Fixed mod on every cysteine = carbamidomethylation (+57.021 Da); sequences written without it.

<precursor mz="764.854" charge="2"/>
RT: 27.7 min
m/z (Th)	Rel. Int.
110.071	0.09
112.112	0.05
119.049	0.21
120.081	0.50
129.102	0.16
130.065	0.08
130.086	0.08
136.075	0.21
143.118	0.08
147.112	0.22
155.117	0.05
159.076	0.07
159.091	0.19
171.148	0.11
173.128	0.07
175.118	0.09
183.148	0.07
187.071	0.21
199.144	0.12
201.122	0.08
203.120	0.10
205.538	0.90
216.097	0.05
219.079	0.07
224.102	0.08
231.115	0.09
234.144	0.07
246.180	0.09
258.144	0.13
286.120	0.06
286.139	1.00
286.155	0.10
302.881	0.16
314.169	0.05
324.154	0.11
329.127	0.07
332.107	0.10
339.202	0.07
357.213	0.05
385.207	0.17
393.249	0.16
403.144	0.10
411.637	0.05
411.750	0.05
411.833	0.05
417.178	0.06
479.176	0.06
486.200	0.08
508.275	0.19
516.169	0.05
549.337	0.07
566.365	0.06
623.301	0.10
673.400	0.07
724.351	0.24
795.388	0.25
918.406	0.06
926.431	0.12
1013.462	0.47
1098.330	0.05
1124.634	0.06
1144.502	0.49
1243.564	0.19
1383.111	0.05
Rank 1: ADVVMSMATDDFVK - very strong
PTMs: none | Formula: C65H105N15O23S2 | Calculated mass: 1527.6949 Da | Share of listed intensity explained: 61% | Bond coverage: 12 of 13 | Precursor neutral mass: 1527.693 Da | Order not fixed by the main ion series: A1-D2
Marked peaks: 120.081 [Imm-F] | 129.102 [y1-18] | 130.086 [y1-17] | 147.112 [y1] | 159.076 [a2] | 171.148 [internal VV-28] | 187.071 [b2] | 199.144 [internal VV] | 203.120 [internal VM-28] | 219.079 [internal MS] | 231.115 [internal VM] | 246.180 [y2] | 258.144 [a3] | 286.139 [b3] | 314.169 [internal DVV] | 332.107 [internal TDD] | 357.213 [a4] | 385.207 [b4] | 393.249 [y3] | 403.144 [internal ATDD] | 479.176 [internal TDDF] | 508.275 [y4] | 623.301 [y5] | 724.351 [y6] | 795.388 [y7] | 926.431 [y8] | 1013.462 [y9] | 1144.502 [y10] | 1243.564 [y11]

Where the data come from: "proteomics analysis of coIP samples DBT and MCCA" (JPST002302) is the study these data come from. The material is from Mus musculus. The sample: genotype: wild type; treatment: IgG control pull-down. Proteins were proteolysed with trypsin. Acquisition: HCD on Q Exactive.